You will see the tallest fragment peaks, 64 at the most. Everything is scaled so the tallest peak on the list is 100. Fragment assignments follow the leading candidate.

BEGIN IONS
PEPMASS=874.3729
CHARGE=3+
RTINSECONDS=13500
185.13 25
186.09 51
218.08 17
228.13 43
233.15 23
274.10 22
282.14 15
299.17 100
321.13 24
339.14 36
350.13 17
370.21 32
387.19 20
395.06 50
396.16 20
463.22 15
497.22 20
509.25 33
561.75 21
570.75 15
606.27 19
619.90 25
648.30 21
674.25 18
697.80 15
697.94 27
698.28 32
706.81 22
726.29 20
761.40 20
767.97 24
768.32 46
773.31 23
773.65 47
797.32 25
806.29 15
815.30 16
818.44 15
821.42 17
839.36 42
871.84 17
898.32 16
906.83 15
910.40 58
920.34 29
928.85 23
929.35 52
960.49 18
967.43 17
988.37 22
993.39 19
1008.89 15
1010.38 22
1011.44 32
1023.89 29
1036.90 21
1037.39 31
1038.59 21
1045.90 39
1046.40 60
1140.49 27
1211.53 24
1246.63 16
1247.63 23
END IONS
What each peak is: 233.15 is y2, 299.17 is internal AIN, 321.13 is b3-H2O, 339.14 is b3, 370.21 is internal AINA, 396.16 is b4, 497.22 is b11-H2O^2, 509.25 is b5, 561.75 is b12-H2O^2, 570.75 is b12^2, 606.27 is b13^2, 697.80 is b15-H2O^2, 698.28 is b15-NH3^2, 706.81 is b15^2, 768.32 is b8, 839.36 is b9, 910.40 is b10, 920.34 is b18-NH3^2, 928.85 is b18^2, 1010.38 is b19^2, 1011.44 is b11, 1036.90 is b20-H2O^2, 1037.39 is b20-NH3^2, 1045.90 is b20^2, 1046.40 is b20^2 M+1, 1140.49 is b12, 1211.53 is b13
Putative peptide: SNHGLSGDAATEANSYIDYAINALT plus an iron(III) ion in place of three protons (+52.911 Da), site not determined
Reliability: high

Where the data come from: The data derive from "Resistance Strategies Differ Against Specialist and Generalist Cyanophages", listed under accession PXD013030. Recorded for this sample: organism: Synechococcus; treatment: cyanophage infection. The enzyme used for digestion was trypsin. MS2 spectra: HCD, acquired on Q Exactive.